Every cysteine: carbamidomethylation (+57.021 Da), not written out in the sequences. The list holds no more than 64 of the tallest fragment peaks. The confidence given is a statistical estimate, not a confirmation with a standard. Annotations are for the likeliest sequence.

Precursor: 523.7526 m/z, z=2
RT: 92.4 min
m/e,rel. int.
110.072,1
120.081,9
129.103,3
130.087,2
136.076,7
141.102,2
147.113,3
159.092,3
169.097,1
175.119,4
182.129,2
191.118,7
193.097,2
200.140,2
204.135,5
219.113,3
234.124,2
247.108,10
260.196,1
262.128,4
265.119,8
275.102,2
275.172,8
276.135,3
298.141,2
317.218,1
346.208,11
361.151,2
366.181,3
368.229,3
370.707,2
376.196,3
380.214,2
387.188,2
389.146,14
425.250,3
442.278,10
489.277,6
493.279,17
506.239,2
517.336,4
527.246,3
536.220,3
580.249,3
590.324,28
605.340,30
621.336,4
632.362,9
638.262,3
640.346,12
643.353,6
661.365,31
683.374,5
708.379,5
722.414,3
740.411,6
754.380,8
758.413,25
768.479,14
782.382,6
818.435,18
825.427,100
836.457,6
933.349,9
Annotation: 147.113 is y1, 204.135 is y2, 275.172 is y3, 346.208 is y4, 493.279 is y5, 640.346 is y6, 129.103 is y1-H2O, 130.087 is y1-NH3, 275.102 is b2-H2O, 389.146 is b3-H2O, 536.220 is b4-H2O, 265.119 is a2, 366.181 is internal FFA, 120.081 is imm(F), 136.076 is imm(Y)
Proposed peptide: EYNFFAAGK
Confidence in the match: 0.99
Modifications: none
Error: +3.6 ppm
Bonds covered: 6 of 8
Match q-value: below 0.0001
Measured neutral mass: 1045.491 Da
Order not shown by the fragments: E1-N3
Apparently also in the isolation window: AFGYYGPLR [z=2] - 175.119 is y1, 219.113 is b2, 276.135 is b3, 442.278 is y4, 605.340 is y5, 825.427 is y7

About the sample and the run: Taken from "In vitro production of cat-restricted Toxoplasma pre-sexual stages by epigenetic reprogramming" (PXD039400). Organisms in this study: Homo sapiens and Toxoplasma gondii RH. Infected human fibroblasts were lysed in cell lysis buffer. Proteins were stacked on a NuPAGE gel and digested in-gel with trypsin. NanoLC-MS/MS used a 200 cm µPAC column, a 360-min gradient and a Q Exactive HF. Sample conditions: strain: RH AP2XII-1 mAID / AP2XI-2 mAID; material: infected human foreskin fibroblast cells; genotype: AP2XII-1 and AP2XI-2 conditional double knockdown (auxin-inducible degron); treatment: indole-3-acetic acid (AP2 depletion); time: 48 h; medium: DMEM with 10% fetal bovine serum. Protease: trypsin. MS instrument: Q Exactive HF.